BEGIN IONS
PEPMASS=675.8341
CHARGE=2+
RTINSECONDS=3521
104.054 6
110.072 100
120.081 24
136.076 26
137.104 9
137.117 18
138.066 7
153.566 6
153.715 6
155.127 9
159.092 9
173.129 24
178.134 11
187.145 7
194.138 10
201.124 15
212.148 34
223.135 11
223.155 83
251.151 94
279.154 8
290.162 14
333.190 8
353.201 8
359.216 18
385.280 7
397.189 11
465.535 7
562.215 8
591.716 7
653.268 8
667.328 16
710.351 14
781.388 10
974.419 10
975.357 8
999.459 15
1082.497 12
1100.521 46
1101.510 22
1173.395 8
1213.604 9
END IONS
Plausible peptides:
#1 HLTSMATSYFGK(+8.01) [99%]
Chemical formula: C54[13C]6H91N13[15N]2O18S | Mass error: +0.5 ppm | Share of listed intensity explained: 70% | Bonds covered: 8 of 11 | Order taken from the database: S4-M5, T7-Y9
Peak labels: immonium H = 110.072, b2+ = 251.151, a2+ = 223.155, y10+ = 1100.521, y2+ = 212.148, immonium Y = 136.076, immonium F = 120.081, y3+ = 359.216, y1-H2O+ = 137.117, precursor-NH3++ = 667.328, y9+ = 999.459, y6+ = 710.351, y10-H2O+ = 1082.497, y7+ = 781.388, y2-H2O+ = 194.138, y11+ = 1213.604, y1+ = 155.127, immonium M = 104.054

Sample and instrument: The sample under study is from Homo sapiens. Sample conditions: strain: SNU-1; material: cells; health: stomach cancer; fraction: fraction 7. Proteins were digested with trypsin. MS2 spectra: HCD, acquired on Q Exactive.